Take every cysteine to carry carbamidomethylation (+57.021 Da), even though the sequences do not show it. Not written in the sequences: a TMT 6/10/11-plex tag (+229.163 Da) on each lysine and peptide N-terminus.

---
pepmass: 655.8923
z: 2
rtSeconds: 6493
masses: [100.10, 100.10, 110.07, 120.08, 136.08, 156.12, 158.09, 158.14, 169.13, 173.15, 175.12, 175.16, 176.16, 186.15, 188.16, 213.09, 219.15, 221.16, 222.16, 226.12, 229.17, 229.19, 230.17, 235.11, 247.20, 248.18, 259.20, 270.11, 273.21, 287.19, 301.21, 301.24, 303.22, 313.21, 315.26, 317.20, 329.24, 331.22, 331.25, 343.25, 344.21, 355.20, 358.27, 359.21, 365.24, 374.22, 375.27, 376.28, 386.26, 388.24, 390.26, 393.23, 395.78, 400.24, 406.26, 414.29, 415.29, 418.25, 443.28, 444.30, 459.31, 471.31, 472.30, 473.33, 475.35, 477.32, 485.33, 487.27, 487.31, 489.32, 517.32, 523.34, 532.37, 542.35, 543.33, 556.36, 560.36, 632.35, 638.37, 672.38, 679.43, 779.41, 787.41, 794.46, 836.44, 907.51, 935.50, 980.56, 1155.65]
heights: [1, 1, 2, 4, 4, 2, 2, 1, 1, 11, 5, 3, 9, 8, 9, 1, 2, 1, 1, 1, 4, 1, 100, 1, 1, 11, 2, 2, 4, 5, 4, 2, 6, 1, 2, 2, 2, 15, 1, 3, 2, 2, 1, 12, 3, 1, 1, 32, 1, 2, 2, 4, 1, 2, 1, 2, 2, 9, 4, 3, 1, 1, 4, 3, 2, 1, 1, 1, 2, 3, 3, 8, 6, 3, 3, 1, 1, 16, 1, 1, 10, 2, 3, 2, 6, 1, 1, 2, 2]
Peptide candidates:
#1 TSVDFGVK	99%
Modified residues: only the fixed ones; Theoretical neutral mass: 1309.7647 Da; Explained intensity: 53%; Bond coverage: 7 of 7; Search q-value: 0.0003; Residues the ladder does not order: none
Fragment annotation: immonium F at 120.08; cleaved tag at 230.17; a1 at 303.22; b1 at 331.22; y1-H2O at 358.27; y1 at 376.28; a2 at 390.26; b2-H2O at 400.24; b2 at 418.25; y2 at 475.35; a3 at 489.32; b3 at 517.32; y3 at 532.37; b4 at 632.35; y4 at 679.43; b5 at 779.41; y5 at 794.46; b6 at 836.44; a7 at 907.51; b7 at 935.50; y7 at 980.56

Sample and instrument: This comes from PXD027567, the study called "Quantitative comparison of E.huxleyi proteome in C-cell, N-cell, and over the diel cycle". Sample from Emiliania huxleyi. The proteins were cleaved with trypsin. Data were collected with HCD fragmentation on Q Exactive HF.